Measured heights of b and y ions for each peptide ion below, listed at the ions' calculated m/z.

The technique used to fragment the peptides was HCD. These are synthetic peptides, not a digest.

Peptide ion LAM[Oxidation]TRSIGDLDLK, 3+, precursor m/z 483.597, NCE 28
147.11	10	y1
185.13	15	b2
260.20	39	y2
295.16	2	b5^2
332.16	2	b3
338.68	2	b6^2
375.22	2	y3
481.24	4	b9^2
488.31	9	y4
508.79	2	y9^2
559.31	16	y10^2
589.31	5	b5
595.30	4	b11^2
603.33	1	y5
632.83	74	y11^2
660.36	15	y6
668.35	100	y12^2
676.34	4	b6
789.43	2	b7
860.47	2	y8
961.48	3	b9
1189.59	4	b11

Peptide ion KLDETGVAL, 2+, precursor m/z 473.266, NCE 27
132.10	66	y1
203.14	67	y2
302.21	1	y3
357.21	3	b3
372.20	3	b7^2
407.72	2	b8^2
486.26	3	b4
587.30	4	b5
644.33	37	b6
743.39	100	b7
814.43	65	b8

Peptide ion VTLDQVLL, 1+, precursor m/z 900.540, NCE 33
201.12	30	b2
245.19	5	y2
314.21	8	b3
429.23	42	b4
557.29	100	b5
656.36	53	b6
769.45	7	b7

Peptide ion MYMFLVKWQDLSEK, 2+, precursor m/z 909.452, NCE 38
147.11	14	y1
276.16	8	y2
295.11	100	b2
363.19	21	y3
426.15	37	b3
476.27	15	y4
517.27	1	y8^2
573.22	6	b4
591.30	16	y5
686.30	2	b5
719.36	11	y6
785.37	1	b6
905.44	28	y7
1033.53	19	y8
1099.55	4	b8
1132.60	14	y9
1245.68	6	y10
1392.75	5	y11
1523.79	2	y12

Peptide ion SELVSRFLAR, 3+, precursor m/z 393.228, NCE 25
175.12	3	y1
217.08	15	b2
330.17	1	b3
375.22	10	y6^2
424.76	28	y7^2
481.30	100	y8^2
506.31	1	y4
545.82	11	y9^2

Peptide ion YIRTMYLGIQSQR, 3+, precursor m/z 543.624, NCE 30
175.12	15	y1
217.13	3	b3^2
259.64	4	y4^2
277.15	4	b2
303.18	6	y2
316.18	4	y5^2
344.69	2	y6^2
390.21	42	y3
414.71	3	b6^2
433.26	3	b3
499.76	3	b8^2
518.27	100	y4
534.30	5	b4
631.35	18	y5
665.34	23	b5
676.86	9	y11^2
688.37	98	y6
733.40	3	y12^2
801.46	17	y7
828.41	59	b6
941.49	14	b7
998.51	59	b8
1111.60	8	b9

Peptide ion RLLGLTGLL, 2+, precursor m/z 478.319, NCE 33
132.10	23	y1
245.19	5	y2
327.72	1	b6^2
356.23	2	b7^2
383.28	3	b3
440.30	10	b4
553.38	10	b5
654.43	7	b6
711.45	100	b7
824.54	33	b8

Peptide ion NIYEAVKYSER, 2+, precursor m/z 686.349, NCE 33
175.12	18	y1
228.13	62	b2
304.16	3	y2
341.68	2	y5^2
391.20	36	b3
426.73	9	y7^2
491.25	12	y8^2
520.24	11	b4
554.26	41	y4
572.79	77	y9^2
591.28	10	b5
629.33	14	y10^2
682.35	58	y5
690.35	2	b6
781.42	42	y6
852.46	72	y7
981.50	69	b8
1144.56	100	y9

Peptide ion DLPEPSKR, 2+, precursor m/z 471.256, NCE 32
175.12	9	y1
229.12	10	b2
244.15	8	y4^2
326.17	1	b3
357.20	97	y6^2
390.25	2	y3
413.74	5	y7^2
487.30	100	y4
616.34	13	y5
713.39	69	y6

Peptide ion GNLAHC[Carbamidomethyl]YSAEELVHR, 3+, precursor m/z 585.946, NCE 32
172.07	43	b2
175.12	98	y1
262.67	14	y4^2
285.16	19	b3
312.18	54	y2
411.25	72	y3
524.33	100	y4
632.29	17	y10^2
653.37	84	y5
700.82	46	y11^2
736.34	30	y12^2
782.42	64	y6
792.88	14	y13^2
816.35	19	b7
853.45	31	y7
903.38	34	b8
940.48	20	y8
974.41	25	b9
1232.50	20	b11
1263.58	16	y10

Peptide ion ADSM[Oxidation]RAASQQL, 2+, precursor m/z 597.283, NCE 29
132.10	10	y1
187.07	18	b2
260.16	55	y2
274.10	5	b3
324.64	2	b6^2
360.16	10	b7^2
388.22	5	y3
403.68	9	b8^2
421.14	1	b4
467.71	42	b9^2
475.25	10	y4
504.25	3	y9^2
531.74	55	b10^2
546.29	3	y5
577.24	13	b5
617.33	2	y6
648.28	27	b6
719.31	100	b7
773.43	5	y7
806.35	46	b8
920.46	2	y8
934.40	100	b9
1007.49	5	y9
1062.46	13	b10

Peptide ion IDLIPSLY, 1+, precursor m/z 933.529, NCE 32
182.08	6	y1
229.12	25	b2
295.17	34	y2
342.20	75	b3
382.20	8	y3
455.29	5	b4
479.25	100	y4
592.33	4	y5
639.37	4	b6

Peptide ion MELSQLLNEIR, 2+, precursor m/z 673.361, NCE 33
175.12	14	y1
261.09	100	b2
288.20	18	y2
374.17	20	b3
417.25	8	y3
443.26	2	y7^2
461.21	5	b4
531.29	33	y4
543.32	2	y9^2
589.27	4	b5
644.37	52	y5
702.35	4	b6
757.46	48	y6
885.52	32	y7
972.55	75	y8
1085.63	48	y9
1214.67	8	y10

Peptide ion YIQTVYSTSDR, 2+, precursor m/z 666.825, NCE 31
175.12	16	y1
277.15	20	b2
290.15	2	y2
364.66	2	y6^2
377.18	5	y3
405.21	13	b3
478.23	11	y4
506.26	7	b4
528.75	1	y9^2
565.26	35	y5
728.32	100	y6
827.39	35	y7
928.44	62	y8
1056.50	57	y9
1169.58	3	y10